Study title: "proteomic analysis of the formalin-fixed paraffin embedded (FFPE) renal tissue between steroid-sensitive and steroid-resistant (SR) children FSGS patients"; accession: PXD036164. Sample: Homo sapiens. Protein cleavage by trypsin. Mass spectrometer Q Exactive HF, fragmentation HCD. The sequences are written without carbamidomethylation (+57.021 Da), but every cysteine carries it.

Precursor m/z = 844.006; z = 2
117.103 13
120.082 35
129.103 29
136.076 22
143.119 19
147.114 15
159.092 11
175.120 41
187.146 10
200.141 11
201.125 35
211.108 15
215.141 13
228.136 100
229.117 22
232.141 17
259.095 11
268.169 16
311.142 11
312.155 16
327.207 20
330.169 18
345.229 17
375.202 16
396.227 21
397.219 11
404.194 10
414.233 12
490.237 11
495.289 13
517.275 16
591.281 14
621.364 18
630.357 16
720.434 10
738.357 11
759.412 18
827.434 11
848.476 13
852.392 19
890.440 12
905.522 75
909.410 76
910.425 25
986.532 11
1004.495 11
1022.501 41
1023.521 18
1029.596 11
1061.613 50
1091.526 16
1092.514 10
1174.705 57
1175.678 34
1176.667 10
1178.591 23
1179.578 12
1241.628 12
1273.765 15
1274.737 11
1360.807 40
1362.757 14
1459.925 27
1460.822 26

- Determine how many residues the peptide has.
  Length: 15 residues.

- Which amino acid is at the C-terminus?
  Arginine [R].

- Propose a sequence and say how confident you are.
  VQVSVLK(fo)GQVYILGR (90%)

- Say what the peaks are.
  136.076 imm(Y); 175.120 y1; 200.141 a2; 211.108 b2-NH3; 228.136 b2; 232.141 y2; 327.207 b3; 345.229 y3; 396.227 b4-H2O; 414.233 b4; 495.289 b5-H2O; 621.364 y5; 720.434 y6; 905.522 y8; 1061.613 y9; 1174.705 y10; 1273.765 y11; 1360.807 y12